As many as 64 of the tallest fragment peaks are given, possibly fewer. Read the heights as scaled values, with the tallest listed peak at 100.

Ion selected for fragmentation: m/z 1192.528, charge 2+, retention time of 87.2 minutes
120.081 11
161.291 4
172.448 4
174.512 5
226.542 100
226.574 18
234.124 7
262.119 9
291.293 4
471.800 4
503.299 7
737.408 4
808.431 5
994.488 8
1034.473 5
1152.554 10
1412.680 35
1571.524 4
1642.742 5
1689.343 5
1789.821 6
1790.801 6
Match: NFEGFFDDPYGTGEAAYQTVR (confidence 0.90)
Modifications: none; Theoretical neutral mass: 2383.0393 Da; Cleavages seen: 9 of 20; Protein match: Probable beta-glucosidase G (FOMPIDRAFT_98148, S8DUK8); Position in protein: 166-186
Ions assigned:
120.081 11 imm(F)
161.291 4 unassigned
172.448 4 unassigned
174.512 5 unassigned
226.542 100 unassigned
226.574 18 unassigned
234.124 7 a2
262.119 9 b2
291.293 4 unassigned
471.800 4 unassigned
503.299 7 y4
737.408 4 y6
808.431 5 y7
994.488 8 y9
1034.473 5 unassigned
1152.554 10 y11
1412.680 35 y13
1571.524 4 unassigned
1642.742 5 y15
1689.343 5 unassigned
1789.821 6 y16
1790.801 6 unassigned

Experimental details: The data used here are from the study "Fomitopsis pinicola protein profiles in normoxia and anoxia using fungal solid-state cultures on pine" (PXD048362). The biological material was derived from Fomitopsis pinicola. The protease here was trypsin. What were the spectra measured on? Orbitrap Exploris 480.